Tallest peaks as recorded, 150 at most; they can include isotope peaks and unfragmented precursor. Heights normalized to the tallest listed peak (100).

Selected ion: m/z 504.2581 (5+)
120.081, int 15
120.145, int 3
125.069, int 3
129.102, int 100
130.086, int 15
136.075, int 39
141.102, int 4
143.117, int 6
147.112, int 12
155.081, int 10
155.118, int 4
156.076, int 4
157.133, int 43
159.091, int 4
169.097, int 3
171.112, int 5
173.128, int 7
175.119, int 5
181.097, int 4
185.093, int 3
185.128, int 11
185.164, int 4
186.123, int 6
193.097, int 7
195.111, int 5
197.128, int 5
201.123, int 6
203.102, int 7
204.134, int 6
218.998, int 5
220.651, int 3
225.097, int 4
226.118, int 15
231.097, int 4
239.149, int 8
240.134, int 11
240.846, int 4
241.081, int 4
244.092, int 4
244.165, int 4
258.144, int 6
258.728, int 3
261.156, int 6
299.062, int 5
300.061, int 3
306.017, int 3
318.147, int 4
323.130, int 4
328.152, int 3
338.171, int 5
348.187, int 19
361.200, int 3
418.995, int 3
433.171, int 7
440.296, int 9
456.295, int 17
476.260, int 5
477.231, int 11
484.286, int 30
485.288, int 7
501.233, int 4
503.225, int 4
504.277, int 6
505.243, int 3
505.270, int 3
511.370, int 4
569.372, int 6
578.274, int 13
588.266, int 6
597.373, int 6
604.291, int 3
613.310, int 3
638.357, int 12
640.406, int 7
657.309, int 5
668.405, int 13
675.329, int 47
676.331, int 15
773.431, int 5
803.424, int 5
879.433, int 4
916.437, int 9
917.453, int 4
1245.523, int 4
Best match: ALVRVEPGYDNKGGEEKPTESGGK (prob. 90%)
Modified residues: none
Elemental formula: C107H173N31O39
Share of listed intensity explained: 59%
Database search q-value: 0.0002
Measured neutral mass: 2516.254 Da
Stretches of unproven order: A1-L2, V3-R4, V5-E6, P7-E16
Ions assigned: 147.11 = y_1, 204.13 = y_2, 261.16 = y_3, 348.19 = y_4, 477.23 = y_5, 578.27 = y_6, 675.33 = y_7, 338.17 = y_7²⁺, 803.42 = y_8, 185.13 = b_2, 440.30 = b_4, 220.65 = b_4²⁺, 668.41 = b_6, 129.10 = y_1-H2O, 130.09 = y_1-NH3, 186.12 = y_2-H2O, 657.31 = y_7-H2O, 916.44 = y_18-H2O²⁺, 157.13 = a_2, 244.09 = internal-GGE, 328.15 = internal-PTE, 433.17 = internal-PGYD, 484.29 = internal-VRVE, 136.08 = imm Y, 485.29 = internal-VRVE isotope, 676.33 = y_7 isotope

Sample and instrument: Recorded for this sample: material: conidial surface peptides (trypsin shaving); medium: potato dextrose agar. Digestion of the proteins employed trypsin. MS instrument: Q Exactive HF.